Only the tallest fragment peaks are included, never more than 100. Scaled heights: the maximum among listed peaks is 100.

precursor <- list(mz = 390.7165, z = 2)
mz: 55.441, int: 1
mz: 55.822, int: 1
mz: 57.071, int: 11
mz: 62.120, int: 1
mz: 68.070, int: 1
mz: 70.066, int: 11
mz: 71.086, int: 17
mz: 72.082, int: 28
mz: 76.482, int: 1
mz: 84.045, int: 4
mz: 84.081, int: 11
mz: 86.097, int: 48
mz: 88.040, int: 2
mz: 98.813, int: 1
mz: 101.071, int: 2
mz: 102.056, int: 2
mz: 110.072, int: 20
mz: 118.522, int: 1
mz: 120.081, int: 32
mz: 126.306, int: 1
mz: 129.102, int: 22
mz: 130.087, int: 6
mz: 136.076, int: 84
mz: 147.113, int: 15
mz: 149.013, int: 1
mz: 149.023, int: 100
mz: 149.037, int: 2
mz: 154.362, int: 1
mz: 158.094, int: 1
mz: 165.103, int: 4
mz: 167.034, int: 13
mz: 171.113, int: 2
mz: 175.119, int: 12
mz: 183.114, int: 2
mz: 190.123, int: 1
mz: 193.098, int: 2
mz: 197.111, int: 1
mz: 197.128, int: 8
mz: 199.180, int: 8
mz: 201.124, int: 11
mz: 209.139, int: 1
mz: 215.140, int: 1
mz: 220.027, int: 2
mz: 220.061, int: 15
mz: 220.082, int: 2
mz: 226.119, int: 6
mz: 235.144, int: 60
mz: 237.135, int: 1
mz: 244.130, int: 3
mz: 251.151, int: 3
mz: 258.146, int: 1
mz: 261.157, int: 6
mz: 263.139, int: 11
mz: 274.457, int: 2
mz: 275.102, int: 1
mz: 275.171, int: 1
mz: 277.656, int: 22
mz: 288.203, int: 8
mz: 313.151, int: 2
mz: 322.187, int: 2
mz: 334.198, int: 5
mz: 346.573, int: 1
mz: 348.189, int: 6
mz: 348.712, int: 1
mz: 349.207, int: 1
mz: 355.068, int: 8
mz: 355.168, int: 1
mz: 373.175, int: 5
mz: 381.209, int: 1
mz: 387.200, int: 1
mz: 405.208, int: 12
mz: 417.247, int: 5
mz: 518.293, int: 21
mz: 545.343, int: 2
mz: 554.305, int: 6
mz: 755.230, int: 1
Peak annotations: 147.11 [y1 +K] | 261.16 [y2 +N] | 348.19 [y3 +S] | 405.21 [y4 +G] | 518.29 [y5 +L] | 263.14 [b2 +YV] | 129.10 [y1-H2O] | 130.09 [y1-NH3] | 244.13 [y2-NH3] | 387.20 [y4-H2O] | 235.14 [a2] | 171.11 [int. LG] | 258.15 [int. LGS] | 72.08 [imm(V)] | 84.08 [imm(K-NH3)] | 86.10 [imm(L/I)] | 136.08 [imm(Y)]
Best hit: YVLGSNK
Confidence in the match: almost certain
Mods: none; Formula: C35H57N9O11; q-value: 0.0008

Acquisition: The sample under study is from Drosophila melanogaster. The sample: material: flight muscle. Cleavage enzyme: trypsin. Precursors were fragmented using HCD; instrument: Q Exactive HF.